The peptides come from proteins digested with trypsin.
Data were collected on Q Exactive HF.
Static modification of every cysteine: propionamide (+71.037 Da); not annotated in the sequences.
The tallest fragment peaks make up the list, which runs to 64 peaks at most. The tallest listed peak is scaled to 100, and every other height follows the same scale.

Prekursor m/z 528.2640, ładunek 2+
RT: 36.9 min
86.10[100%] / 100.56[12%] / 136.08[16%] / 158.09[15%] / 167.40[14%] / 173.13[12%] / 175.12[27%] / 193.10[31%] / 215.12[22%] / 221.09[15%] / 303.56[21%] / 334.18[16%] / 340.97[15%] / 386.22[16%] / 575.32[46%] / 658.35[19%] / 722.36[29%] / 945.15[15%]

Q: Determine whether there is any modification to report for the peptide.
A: Yes. Present: oxidation on M4.

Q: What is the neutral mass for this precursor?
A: It comes to 1054.513 Da, via (m/z − 1.00728) × 2.

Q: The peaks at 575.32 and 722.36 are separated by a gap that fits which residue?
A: The spacing of 147.04 matches methionine (M) with oxidation, whose residue mass is 147.04.

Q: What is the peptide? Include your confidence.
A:
1) GYIM[Oxidation]ASELR | 0.99

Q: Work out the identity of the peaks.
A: 86.10 = Imm-L/I; 136.08 = Imm-Y; 158.09 = y1-17; 175.12 = y1; 193.10 = a2; 221.09 = b2; 334.18 = b3; 575.32 = y5; 658.35 = y6-64; 722.36 = y6

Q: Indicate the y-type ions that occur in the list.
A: y1, y5 and y6.

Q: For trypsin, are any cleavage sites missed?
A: There are none.